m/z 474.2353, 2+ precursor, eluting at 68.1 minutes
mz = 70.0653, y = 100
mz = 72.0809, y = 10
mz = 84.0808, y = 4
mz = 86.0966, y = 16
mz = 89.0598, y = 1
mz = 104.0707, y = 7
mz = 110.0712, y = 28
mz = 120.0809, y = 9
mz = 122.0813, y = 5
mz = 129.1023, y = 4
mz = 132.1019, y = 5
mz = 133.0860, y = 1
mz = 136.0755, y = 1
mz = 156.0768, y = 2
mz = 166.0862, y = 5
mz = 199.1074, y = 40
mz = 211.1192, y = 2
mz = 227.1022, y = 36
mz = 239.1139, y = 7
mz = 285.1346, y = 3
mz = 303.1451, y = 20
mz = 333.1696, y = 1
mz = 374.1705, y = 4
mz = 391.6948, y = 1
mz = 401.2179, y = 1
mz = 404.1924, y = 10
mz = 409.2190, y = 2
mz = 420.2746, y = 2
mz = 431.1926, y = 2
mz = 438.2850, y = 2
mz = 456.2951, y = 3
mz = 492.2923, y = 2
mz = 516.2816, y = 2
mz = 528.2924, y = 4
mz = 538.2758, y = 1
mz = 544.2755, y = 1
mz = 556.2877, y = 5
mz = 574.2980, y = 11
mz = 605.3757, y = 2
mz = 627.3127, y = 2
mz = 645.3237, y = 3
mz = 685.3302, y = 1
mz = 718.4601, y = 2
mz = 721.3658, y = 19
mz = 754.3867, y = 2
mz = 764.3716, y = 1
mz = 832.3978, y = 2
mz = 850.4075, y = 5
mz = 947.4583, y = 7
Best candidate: PEFGITHF 99%
Calculated mass: 946.4549 Da | Precursor error: +1.2 ppm | Explained intensity: 84% | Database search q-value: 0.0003 | Precursor neutral mass: 946.456 Da | Order not fixed by the main ion series: none
Peak annotations:
70.0653 → imm(P)
86.0966 → imm(L/I)
110.0712 → imm(H)
120.0809 → imm(F)
166.0862 → y1
199.1074 → a2
211.1192 → TH-CO internal
227.1022 → b2
239.1139 → TH internal
285.1346 → y2-H2O
303.1451 → y2
374.1705 → b3
391.6948 → b7 2+
404.1924 → y3
409.2190 → GITH internal
431.1926 → b4
516.2816 → a5
544.2755 → b5
556.2877 → y5-H2O
574.2980 → y5
627.3127 → b6-H2O
645.3237 → b6
721.3658 → y6
764.3716 → b7-H2O
832.3978 → y7-H2O
850.4075 → y7
947.4583 → prec

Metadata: The study covers Homo sapiens and Human immunodeficiency virus 1. No protease digestion was performed before the peptides were measured. Instrument of acquisition: Q Exactive HF.